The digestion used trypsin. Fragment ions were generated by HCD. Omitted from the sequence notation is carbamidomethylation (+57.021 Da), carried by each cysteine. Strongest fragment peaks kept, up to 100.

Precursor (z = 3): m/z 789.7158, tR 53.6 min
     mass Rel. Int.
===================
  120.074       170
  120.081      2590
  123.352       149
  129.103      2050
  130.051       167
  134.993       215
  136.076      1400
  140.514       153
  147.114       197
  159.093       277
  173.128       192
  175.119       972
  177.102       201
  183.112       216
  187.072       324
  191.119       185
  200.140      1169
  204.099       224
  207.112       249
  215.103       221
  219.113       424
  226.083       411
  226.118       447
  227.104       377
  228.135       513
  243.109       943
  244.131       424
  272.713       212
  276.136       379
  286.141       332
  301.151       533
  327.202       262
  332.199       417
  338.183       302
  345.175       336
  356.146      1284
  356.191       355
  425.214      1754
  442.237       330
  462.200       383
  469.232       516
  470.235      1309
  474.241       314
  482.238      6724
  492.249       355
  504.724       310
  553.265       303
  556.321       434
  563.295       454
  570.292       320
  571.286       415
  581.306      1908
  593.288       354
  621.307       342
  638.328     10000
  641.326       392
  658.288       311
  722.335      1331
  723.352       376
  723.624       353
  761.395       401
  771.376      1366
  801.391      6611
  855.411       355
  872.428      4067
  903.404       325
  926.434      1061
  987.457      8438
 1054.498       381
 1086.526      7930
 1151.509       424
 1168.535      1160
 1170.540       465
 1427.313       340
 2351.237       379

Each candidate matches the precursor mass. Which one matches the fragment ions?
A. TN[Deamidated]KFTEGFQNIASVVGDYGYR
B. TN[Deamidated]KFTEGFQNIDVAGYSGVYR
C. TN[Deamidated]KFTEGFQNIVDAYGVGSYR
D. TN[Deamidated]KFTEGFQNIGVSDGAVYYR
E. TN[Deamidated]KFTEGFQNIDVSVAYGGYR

C fits best. The counts of b and y ions that match are 10 for A, 13 for B, 17 for C, 10 for D and 11 for E.

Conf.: 99%
Annotation: 175.119: y1, 338.183: y2, 425.214: y3, 482.238: y4, 581.306: y5, 638.328: y6, 801.391: y7, 872.428: y8, 987.457: y9, 1086.526: y10, 345.175: b3, 492.249: b4, 593.288: b5, 722.335: b6, 926.434: b8, 1054.498: b9, 1168.535: b10, 563.295: y5-18, 621.307: y6-17, 855.411: y8-17, 474.241: b4-18, 1151.509: b10-17, 187.072: int EG, 200.140: int NI-28, 215.103: int VD, 228.135: int NI, 243.109: int QN, 244.131: int N[Deamidated]K, 276.136: int FQ, 286.141: int VDA, 301.151: int GVGS, 327.202: int NIV, 356.191: int QNI, 462.200: int EGFQ, 120.081: imm. F, 136.076: imm. Y